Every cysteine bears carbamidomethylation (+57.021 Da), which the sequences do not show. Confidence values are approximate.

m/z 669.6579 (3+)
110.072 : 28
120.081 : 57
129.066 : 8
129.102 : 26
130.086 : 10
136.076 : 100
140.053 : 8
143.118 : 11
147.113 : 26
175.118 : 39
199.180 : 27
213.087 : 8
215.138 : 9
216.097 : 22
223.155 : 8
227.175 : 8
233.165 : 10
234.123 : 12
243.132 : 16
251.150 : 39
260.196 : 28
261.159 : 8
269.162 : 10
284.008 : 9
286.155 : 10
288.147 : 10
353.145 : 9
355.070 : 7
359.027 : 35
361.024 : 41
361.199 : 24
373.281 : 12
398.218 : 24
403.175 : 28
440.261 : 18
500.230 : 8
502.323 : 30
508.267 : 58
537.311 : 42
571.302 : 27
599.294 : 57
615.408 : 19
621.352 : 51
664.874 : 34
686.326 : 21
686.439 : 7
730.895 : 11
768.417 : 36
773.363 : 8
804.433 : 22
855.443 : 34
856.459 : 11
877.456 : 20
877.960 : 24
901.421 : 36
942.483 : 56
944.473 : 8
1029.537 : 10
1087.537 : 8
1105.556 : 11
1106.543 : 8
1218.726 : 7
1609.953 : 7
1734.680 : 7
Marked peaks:
175.118 → y1+ +R
361.199 → y2+ +W
508.267 → y3+ +F
621.352 → y4+ +L
768.417 → y5+ +F
855.443 → y6+ +S
942.483 → y7+ +S
1105.556 → y8+ +Y
288.147 → b2+ +MR
403.175 → b3+ +D
500.230 → b4+ +P
599.294 → b5+ +V
686.326 → b6+ +S
773.363 → b7+ +S
901.421 → b8+ +Q
1087.537 → y8-H2O+
571.302 → a5+
213.087 → internal-DP
216.097 → internal-SQ
233.165 → internal-FL-CO
261.159 → internal-FL
120.081 → immonium F
136.076 → immonium Y
Match: MRDPVSSQYSSFLFWR at M+1
Probability correct: 90%
Also possible: nothing close
PTMs: none
Monoisotopic mass: 2004.9516 Da
Matched intensity: 51%
Protein: Protein AF1q (MLLT11, Q13015)
Position in protein: 1-16
Protein's organism: Homo sapiens
Stretches of unproven order: M1-R2

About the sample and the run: Organism(s): Homo sapiens. Protein digestion was performed with trypsin. Fragmentation was done with HCD.